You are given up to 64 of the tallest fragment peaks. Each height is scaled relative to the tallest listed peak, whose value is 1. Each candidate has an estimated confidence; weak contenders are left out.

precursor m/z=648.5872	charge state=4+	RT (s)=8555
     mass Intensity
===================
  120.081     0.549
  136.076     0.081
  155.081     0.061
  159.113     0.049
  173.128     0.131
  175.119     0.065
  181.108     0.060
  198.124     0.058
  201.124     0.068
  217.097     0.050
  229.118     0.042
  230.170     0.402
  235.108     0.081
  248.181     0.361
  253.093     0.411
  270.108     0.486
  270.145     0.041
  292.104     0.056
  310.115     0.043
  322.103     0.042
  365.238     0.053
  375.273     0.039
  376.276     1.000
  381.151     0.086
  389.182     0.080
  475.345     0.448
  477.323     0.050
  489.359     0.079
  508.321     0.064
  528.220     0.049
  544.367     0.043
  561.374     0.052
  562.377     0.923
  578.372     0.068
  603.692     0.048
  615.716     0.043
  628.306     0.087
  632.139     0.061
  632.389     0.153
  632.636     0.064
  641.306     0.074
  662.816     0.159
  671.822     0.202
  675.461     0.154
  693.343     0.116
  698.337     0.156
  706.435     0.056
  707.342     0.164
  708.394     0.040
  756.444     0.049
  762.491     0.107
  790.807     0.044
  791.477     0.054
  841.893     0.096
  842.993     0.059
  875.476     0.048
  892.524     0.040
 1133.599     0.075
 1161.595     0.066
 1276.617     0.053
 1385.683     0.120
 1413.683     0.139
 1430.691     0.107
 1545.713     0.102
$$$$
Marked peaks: 376.276 -> y1, 475.345 -> y2, 562.377 -> y3, 675.461 -> y4, 762.491 -> y5, 253.093 -> b2, 310.115 -> b3, 381.151 -> b4, 528.220 -> b5, 641.306 -> b6, 628.306 -> b11^2, 671.822 -> b12^2, 1413.683 -> b13, 707.342 -> b13^2, 841.893 -> b16^2, 544.367 -> y3-H2O, 292.104 -> b3-H2O, 662.816 -> b12-H2O^2, 698.337 -> b13-H2O^2, 1385.683 -> a13, 155.081 -> internal-PG, 173.128 -> internal-SL-CO, 201.124 -> internal-SL, 217.097 -> internal-FS-H2O, 235.108 -> internal-FS, 270.108 -> internal-PGD, 120.081 -> imm F, 230.170 -> cleaved tag
Interpretation: HDGAFLIRESESAPGDFSLSVK(tmt)
Match probability: 99%
Molecular formula: C112[13C]4H180N29[15N]O37
Monoisotopic mass: 2590.3230 Da
Intensity explained: 71%
Source protein: Growth factor receptor-bound protein 2 (GRB2, P62993)
Position in protein: 79-100
Order taken from the database: H1-D2, I7-E11, P14-D16

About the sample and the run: Source organism: Homo sapiens. Sample details: material: lung tissue; clinical group: never-smoker lung adenocarcinoma without EGFR or ALK alteration; extract: tryptic peptides, high-pH reversed-phase fraction, global proteome; fraction: 3. Protease for the digest: trypsin. The instrument was Q Exactive, and the fragmentation method was HCD.